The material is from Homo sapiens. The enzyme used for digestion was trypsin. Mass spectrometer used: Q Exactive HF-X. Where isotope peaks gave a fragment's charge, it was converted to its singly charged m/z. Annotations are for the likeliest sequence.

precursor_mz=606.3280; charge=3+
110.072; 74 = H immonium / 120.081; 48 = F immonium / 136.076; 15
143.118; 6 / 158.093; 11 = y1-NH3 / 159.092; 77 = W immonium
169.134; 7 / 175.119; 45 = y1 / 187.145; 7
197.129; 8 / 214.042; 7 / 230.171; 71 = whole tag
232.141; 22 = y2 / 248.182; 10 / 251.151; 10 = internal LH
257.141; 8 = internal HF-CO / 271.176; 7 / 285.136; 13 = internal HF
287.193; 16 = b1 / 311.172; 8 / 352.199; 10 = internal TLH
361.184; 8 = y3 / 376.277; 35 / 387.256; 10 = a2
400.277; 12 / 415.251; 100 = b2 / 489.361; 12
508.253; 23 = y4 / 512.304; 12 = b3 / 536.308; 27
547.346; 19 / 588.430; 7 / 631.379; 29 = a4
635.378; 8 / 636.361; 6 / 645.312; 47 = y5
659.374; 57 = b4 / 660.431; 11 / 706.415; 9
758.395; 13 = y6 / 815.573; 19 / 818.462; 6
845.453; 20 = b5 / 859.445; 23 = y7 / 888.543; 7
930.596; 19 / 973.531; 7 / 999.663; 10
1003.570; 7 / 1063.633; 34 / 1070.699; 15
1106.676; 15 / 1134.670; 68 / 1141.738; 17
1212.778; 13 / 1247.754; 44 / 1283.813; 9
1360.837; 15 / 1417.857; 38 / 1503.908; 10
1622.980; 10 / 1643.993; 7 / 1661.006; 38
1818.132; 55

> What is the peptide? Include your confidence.
1) [+229.1629]-GQPFWLTLHFEGR - 99%

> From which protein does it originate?
Protein-glutamine gamma-glutamyltransferase 2 (TGM2, P21980), residues 36 to 48.

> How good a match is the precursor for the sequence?
Using the theoretical m/z of 606.3281, one obtains an error of -0.1 ppm.

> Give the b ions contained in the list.
b1, b2, b3, b4 and b5.